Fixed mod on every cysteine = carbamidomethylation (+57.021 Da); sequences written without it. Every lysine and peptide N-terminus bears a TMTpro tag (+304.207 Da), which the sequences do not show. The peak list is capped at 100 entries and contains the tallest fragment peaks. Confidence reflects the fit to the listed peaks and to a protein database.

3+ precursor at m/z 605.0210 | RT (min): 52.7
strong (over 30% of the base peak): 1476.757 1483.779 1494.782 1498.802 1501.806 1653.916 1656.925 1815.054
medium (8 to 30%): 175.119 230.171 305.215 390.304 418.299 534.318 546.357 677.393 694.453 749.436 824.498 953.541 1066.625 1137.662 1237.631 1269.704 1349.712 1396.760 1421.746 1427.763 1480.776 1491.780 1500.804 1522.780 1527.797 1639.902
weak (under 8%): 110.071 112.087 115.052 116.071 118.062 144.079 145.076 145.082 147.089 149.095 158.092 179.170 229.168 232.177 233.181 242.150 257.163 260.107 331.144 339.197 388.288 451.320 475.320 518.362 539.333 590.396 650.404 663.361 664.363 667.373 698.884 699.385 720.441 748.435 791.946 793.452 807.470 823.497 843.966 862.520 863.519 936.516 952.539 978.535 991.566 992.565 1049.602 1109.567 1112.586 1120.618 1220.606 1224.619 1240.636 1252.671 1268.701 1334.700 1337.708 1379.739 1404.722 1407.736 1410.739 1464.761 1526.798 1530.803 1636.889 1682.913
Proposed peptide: LQMAIEESKR - 90%
Precursor mass error: -0.7 ppm
Share of listed intensity explained: 14%
From protein: Epsin-1 (Epn1, O88339)
Position in protein: 238-247
Fragment ions: b2 at 546.357; b1 at 418.299; y1 at 175.119; b3 at 677.393; whole tag at 305.215; y3 at 694.453; a1 at 390.304; b4 at 748.435; immonium R-NH3 at 112.087; y5 at 952.539; a2 at 518.362; y4 at 823.497; y1-NH3 at 158.092; y2-NH3 at 590.396; a4 at 720.441

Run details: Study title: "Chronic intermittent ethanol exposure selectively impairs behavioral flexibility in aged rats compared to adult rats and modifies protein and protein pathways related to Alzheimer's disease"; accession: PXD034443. The sample was obtained from Rattus norvegicus. Sample conditions: material: hippocampus; time: aged (70 weeks old at start); tmt mix: ethanol gavage and water gavage rats; fraction: 9. Cleaved with trypsin. MS/MS acquired on Q Exactive HF.